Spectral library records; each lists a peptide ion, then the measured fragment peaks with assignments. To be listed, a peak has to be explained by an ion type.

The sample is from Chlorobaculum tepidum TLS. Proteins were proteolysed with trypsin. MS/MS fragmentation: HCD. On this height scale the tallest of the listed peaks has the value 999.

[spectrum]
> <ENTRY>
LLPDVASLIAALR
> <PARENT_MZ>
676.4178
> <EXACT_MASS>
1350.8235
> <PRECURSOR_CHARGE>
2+
199.1810; 274 (a2)
213.0867; 438 (int. PD)
312.1550; 552 (int. PDV)
430.2782; 328 (y4)
743.4802; 850 (y7)
814.5149; 999 (y8)
913.5844; 336 (y9)
1028.6141; 834 (y10)
1125.6617; 746 (y11)
Chance of being right: 99%

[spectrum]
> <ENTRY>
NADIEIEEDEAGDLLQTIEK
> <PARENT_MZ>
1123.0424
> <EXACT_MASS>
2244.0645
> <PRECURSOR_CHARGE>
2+
186.0871; 999 (b2)
201.1231; 192 (int. DI-CO)
229.1186; 147 (int. DI)
243.1335; 197 (int. IE)
276.1553; 144 (y2)
286.1379; 186 (int. GDL)
301.1141; 567 (b3)
372.1747; 108 (int. EIE)
414.1987; 166 (b4)
490.2867; 247 (y4)
543.2379; 175 (b5)
618.3458; 188 (y5)
656.3251; 135 (b6)
731.4287; 115 (y6)
1016.5623; 215 (y9)
Chance of being right: 99%

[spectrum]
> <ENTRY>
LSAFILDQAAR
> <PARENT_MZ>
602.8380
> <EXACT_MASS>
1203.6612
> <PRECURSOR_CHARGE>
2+
183.1126; 376 (b2-H2O)
191.1173; 90 (int. AF-CO)
201.1230; 189 (b2)
219.1121; 113 (int. AF)
227.1752; 61 (int. IL)
233.1648; 123 (int. FI-CO)
244.0927; 73 (int. DQ)
246.1561; 108 (y2)
254.1496; 447 (b3-H2O)
261.1591; 96 (int. FI)
272.1602; 209 (b3)
306.1448; 136 (int. SAF)
317.1928; 89 (y3)
391.2343; 149 (a4)
419.2306; 69 (b4)
445.2514; 308 (y4)
560.2793; 296 (y5)
673.3625; 999 (y6)
786.4460; 790 (y7)
933.5143; 491 (y8)
1004.5526; 345 (y9)
1091.5846; 379 (y10)
Chance of being right: 99%